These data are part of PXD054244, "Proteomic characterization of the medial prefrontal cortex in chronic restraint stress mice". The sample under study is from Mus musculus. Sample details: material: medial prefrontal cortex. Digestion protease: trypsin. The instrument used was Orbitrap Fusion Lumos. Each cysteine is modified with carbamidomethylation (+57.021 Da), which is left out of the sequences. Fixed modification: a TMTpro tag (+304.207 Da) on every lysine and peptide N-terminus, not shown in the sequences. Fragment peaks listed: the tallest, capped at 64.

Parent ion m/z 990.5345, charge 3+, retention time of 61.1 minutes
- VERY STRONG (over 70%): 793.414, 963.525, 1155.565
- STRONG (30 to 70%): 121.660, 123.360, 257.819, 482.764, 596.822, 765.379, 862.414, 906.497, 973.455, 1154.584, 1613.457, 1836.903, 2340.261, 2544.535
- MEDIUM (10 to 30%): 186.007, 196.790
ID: MVEEIGVELAVLDLPDLPEDELAR
Certainty: 0.60
Other possibilities: none
Marked peaks: y10 (1154.58) | b4 (793.41) | b5 (906.50) | b6 (963.53)